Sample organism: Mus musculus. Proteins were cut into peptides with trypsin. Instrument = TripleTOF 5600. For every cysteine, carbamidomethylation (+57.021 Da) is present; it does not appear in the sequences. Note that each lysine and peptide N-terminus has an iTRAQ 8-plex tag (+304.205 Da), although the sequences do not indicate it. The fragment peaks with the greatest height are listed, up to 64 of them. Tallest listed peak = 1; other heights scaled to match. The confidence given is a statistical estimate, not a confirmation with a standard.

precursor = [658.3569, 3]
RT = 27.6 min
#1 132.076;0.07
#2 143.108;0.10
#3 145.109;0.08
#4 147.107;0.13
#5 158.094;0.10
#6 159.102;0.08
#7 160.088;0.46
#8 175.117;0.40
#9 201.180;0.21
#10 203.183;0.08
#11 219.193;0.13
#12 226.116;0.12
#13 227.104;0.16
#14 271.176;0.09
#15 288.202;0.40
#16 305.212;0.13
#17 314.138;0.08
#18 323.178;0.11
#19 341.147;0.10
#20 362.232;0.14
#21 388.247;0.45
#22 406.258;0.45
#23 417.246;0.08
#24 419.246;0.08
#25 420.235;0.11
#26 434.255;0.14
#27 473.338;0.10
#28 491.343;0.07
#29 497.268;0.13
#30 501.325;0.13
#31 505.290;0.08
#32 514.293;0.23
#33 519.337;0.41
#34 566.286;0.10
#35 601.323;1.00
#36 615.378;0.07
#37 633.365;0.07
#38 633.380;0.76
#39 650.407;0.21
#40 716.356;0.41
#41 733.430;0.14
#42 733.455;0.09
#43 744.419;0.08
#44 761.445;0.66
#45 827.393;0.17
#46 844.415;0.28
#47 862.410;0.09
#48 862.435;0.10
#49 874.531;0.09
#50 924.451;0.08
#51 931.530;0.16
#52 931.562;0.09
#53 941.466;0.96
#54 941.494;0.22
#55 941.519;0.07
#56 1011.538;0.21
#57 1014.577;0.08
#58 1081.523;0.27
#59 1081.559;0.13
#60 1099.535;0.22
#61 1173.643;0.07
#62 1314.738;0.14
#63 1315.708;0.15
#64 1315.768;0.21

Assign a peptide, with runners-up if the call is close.
TLNQLGTPQDSPELR
Confidence: 99%
Other possibilities: none

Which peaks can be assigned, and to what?
175.117 is y1 +R, 288.202 is y2 +L, 417.246 is y3 +E, 514.293 is y4 +P, 601.323 is y5 +S, 716.356 is y6 +D, 844.415 is y7 +Q, 941.466 is y8 +P, 1099.535 is y10 +GT, 406.258 is b1 +T, 519.337 is b2 +L, 633.380 is b3 +N, 761.445 is b4 +Q, 874.531 is b5 +L, 931.562 is b6 +G, 158.094 is y1-NH3, 271.176 is y2-NH3, 497.268 is y4-NH3, 827.393 is y7-NH3, 924.451 is y8-NH3, 1081.523 is y10-H2O, 501.325 is b2-H2O, 615.378 is b3-H2O, 744.419 is b4-NH3, 1014.577 is b7-H2O, 491.343 is a2, 226.116 is PQ internal, 227.104 is PE internal, 341.147 is PQD internal, 305.212 is tag ion